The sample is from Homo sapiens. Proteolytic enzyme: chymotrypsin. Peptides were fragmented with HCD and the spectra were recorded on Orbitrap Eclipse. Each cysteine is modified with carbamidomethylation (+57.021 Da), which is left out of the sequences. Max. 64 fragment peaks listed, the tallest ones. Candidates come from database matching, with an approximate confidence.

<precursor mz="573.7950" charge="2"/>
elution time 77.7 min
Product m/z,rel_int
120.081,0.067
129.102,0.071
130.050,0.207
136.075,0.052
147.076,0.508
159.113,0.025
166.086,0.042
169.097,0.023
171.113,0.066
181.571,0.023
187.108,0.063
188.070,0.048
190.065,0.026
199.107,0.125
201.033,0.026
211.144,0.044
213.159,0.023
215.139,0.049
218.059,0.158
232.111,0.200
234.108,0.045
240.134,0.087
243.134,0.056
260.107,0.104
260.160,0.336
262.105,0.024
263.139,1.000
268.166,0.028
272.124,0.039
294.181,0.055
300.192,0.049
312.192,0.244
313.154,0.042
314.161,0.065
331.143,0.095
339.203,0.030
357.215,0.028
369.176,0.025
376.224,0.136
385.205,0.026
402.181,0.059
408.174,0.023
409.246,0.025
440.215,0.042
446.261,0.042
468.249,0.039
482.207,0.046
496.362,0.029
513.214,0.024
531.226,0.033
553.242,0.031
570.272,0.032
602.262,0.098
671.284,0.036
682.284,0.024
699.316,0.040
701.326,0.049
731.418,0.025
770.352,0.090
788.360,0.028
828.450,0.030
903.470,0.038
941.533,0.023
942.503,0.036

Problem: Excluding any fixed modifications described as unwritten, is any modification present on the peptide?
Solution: Nope.

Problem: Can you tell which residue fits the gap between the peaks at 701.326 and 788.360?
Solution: Measured gap 87.034 versus residue mass 87.032: a match to serine (S).

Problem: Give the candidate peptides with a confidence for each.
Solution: GCLAEAVSVIQ
ID confidence: 0.99

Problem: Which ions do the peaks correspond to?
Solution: y1-17 at 130.050, y1 at 147.076, a2 at 190.065, b2 at 218.059, y2-17 at 243.134, y2 at 260.160, internal AEA at 272.124, internal SVI at 300.192, b3 at 331.143, internal AVSV at 357.215, b4 at 402.181, y4 at 446.261, b5-18 at 513.214, b5 at 531.226, b6 at 602.262, b7 at 701.326, b8-18 at 770.352, b8 at 788.360